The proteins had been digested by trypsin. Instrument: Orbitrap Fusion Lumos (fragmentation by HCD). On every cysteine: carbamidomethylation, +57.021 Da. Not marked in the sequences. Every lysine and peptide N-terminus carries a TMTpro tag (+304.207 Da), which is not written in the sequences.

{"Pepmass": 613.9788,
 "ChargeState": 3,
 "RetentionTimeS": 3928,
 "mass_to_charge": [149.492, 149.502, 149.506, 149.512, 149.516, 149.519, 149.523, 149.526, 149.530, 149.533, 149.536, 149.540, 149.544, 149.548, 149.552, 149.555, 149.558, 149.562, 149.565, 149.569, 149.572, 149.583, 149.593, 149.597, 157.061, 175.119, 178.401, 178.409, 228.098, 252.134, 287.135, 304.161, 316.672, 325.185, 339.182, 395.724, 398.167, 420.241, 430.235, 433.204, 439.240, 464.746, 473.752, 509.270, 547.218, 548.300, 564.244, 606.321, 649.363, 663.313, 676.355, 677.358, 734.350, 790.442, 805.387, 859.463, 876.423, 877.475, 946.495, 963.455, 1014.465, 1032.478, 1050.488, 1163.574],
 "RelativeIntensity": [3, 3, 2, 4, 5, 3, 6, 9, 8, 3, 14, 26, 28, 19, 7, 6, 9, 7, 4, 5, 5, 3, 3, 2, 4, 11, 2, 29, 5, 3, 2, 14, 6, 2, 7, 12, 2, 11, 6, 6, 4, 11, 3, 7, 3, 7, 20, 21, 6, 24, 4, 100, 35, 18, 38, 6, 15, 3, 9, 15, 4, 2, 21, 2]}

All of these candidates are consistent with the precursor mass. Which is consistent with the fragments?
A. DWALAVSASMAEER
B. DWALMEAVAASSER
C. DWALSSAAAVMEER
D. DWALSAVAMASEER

C, DWALSSAAAVMEER.

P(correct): 0.99
Labelled peaks: b3 (677.358); y7 (805.387); y6 (734.350); y5 (663.313); b2 (606.321); y10 (1050.488); y4 (564.244); b4 (790.442); y8 (876.423); y9 (963.455); y2 (304.161); y1 (175.119); b1 (420.241); b6-18 (946.495); b5-18 (859.463); a3 (649.363); y3 (433.204); b5 (877.475); y4-17 (547.218); y11 (1163.574); y10-18 (1032.478); y2-17 (287.135)